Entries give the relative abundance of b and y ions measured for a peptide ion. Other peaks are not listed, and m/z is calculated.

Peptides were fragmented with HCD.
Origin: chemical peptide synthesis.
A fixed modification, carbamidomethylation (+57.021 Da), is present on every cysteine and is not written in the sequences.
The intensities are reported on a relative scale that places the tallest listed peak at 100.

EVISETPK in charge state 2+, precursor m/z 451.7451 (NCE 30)
147.113:4% = y1
229.118:12% = b2
244.166:41% = y2
281.148:1% = y5++
337.690:8% = y6++
342.202:1% = b3
345.213:16% = y3
474.256:10% = y4
561.288:100% = y5
674.372:56% = y6
773.440:1% = y7

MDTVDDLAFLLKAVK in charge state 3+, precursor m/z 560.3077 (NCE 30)
147.113:19% = y1
246.181:7% = y2
247.075:67% = b2
317.218:21% = y3
348.122:14% = b3
409.779:9% = y7++
445.313:25% = y4
501.839:13% = y9++
558.397:34% = y5
559.353:14% = y10++
616.866:49% = y11++
666.400:44% = y12++
671.481:30% = y6
716.924:87% = y13++
774.438:100% = y14++
818.550:60% = y7
889.587:57% = y8
1002.671:13% = y9
1117.698:13% = y10
1232.725:29% = y11

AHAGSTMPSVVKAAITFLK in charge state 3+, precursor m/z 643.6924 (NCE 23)
147.113:9% = y1
209.103:64% = b2
260.197:3% = y2
280.140:24% = b3
424.194:2% = b5
446.287:3% = y8++
470.221:2% = b10++
495.821:3% = y9++
519.755:2% = b11++
619.322:6% = b13++
637.398:7% = y12++
654.840:2% = b14++
656.282:8% = b7
692.434:6% = y6
753.442:6% = y14++
763.471:11% = y7
825.468:44% = y16++
835.440:7% = b17++
840.367:2% = b9
860.987:100% = y17++
891.566:6% = y8
891.982:5% = b18++
939.435:5% = b10
990.635:2% = y9
1038.504:6% = b11
1273.788:3% = y12

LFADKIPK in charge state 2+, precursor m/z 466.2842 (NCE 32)
147.113:27% = y1
244.166:91% = y2
261.160:39% = b2
300.689:2% = y5++
332.197:3% = b3
336.208:9% = y6++
357.250:11% = y3
409.742:51% = y7++
447.224:7% = b4
485.345:15% = y4
575.319:47% = b5
600.372:19% = y5
671.409:100% = y6
688.403:14% = b6
785.456:3% = b7
818.477:42% = y7

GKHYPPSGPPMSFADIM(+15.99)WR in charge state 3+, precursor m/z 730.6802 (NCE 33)
175.119:89% = y1
186.124:10% = b2
340.679:16% = b6++
412.706:12% = b8++
461.233:70% = b9++
486.246:100% = b4
508.234:15% = y3
509.759:48% = b10++
575.279:15% = b11++
583.299:17% = b5
618.795:16% = b12++
621.318:77% = y4
683.818:57% = y11++
692.329:11% = b13++
767.383:13% = b7
807.382:89% = y6
824.405:76% = b8
852.897:79% = y15++
954.450:52% = y7
1041.482:83% = y8
1172.523:17% = y9
1269.575:76% = y10

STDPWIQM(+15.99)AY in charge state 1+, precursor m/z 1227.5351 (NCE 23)
253.118:3% = y2
400.154:8% = y3
528.212:87% = y4
587.246:9% = b5
641.296:36% = y5
700.330:53% = b6
827.376:4% = y6
828.389:55% = b7
924.428:100% = y7
975.424:66% = b8
1039.455:24% = y8
1046.461:98% = b9

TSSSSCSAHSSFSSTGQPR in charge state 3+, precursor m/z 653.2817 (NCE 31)
175.119:17% = y1
189.087:40% = b2
272.172:19% = y2
457.252:29% = y4
558.299:21% = y5
595.781:14% = y11++
645.331:20% = y6
732.363:37% = y7
754.831:16% = y14++
798.347:46% = y15++
841.863:31% = y16++
879.432:17% = y8
885.379:100% = y17++
928.895:18% = y18++
966.464:20% = y9
1053.496:47% = y10
1190.555:18% = y11

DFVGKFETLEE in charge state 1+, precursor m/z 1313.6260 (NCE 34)
263.103:100% = b2
362.171:51% = b3
390.187:2% = y3
419.193:30% = b4
547.287:23% = b5
620.277:7% = y5
694.356:80% = b6
767.346:2% = y6
823.398:49% = b7
895.441:15% = y7
924.446:20% = b8
952.462:20% = y8
1037.530:15% = b9
1051.531:6% = y9
1166.573:11% = b10
1198.599:4% = y10

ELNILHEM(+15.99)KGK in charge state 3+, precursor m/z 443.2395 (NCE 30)
147.113:12% = y1
204.134:17% = y2
240.136:4% = y4++
243.134:4% = b2
332.229:7% = y3
357.177:2% = b3
373.187:70% = y6++
429.729:100% = y7++
479.265:11% = y4
486.271:37% = y8++
543.292:71% = y9++
599.834:6% = y10++
608.307:29% = y5
745.366:31% = y6
858.450:20% = y7

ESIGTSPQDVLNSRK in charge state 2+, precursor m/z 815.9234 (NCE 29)
147.113:3% = y1
217.082:13% = b2
303.214:2% = y2
330.166:2% = b3
387.187:4% = b4
390.246:7% = y3
480.267:2% = y8++
488.235:3% = b5
504.289:16% = y4
528.793:33% = y9++
572.309:17% = y10++
575.267:3% = b6
617.373:20% = y5
622.833:7% = y11++
651.344:27% = y12++
707.886:22% = y13++
716.441:25% = y6
751.402:10% = y14++
831.468:15% = y7
915.405:2% = b9
959.527:8% = y8
1014.474:1% = b10
1056.580:100% = y9
1143.612:40% = y10
1244.659:13% = y11
1301.681:29% = y12
1414.765:2% = y13

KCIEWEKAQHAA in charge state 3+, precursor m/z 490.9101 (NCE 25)
161.092:26% = y2
289.133:5% = b2
298.151:13% = y3
313.174:5% = y6++
426.210:9% = y4
470.735:12% = y8++
497.247:26% = y5
523.260:7% = b8++
531.260:12% = b4
587.290:27% = b9++
591.799:28% = y10++
625.342:20% = y6
655.819:100% = b10++
671.814:72% = y11++
754.384:6% = y7
846.381:15% = b6
1069.506:8% = y9

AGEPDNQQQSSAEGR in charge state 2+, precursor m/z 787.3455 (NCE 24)
175.119:1% = y1
232.140:6% = y2
258.108:3% = b3
361.183:5% = y3
432.220:3% = y4
470.188:1% = b5
519.252:6% = y5
584.231:3% = b6
606.284:8% = y6
658.795:100% = y12++
712.290:3% = b7
723.316:6% = y13++
734.343:6% = y7
862.401:8% = y8
968.407:3% = b9
990.460:5% = y9
1104.503:4% = y10
1316.583:3% = y12
1342.551:2% = b13